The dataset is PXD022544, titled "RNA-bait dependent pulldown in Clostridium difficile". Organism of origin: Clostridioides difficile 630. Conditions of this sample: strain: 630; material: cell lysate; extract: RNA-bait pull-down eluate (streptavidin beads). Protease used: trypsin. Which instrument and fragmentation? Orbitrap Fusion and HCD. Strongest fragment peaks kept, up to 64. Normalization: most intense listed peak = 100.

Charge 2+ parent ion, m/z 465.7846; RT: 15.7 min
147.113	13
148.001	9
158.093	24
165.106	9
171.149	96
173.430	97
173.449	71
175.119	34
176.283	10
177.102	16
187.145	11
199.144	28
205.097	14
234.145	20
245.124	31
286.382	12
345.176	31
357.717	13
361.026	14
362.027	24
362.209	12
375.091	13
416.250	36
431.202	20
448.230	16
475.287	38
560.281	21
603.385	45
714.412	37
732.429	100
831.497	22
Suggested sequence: VVEKLQSK - 0.99
Error: +0.1 ppm | Intensity explained: 50% | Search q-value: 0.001 | Observed mass: 929.555 Da | Residues the ladder does not order: L5-Q6
Identified fragments: 732.429 = y6, 171.149 = a2, 603.385 = y5, 475.287 = y4, 714.412 = y6-H2O, 416.250 = y7 2+, 345.176 = y3-NH3, 199.144 = b2, 831.497 = y7, 234.145 = y2, 147.113 = y1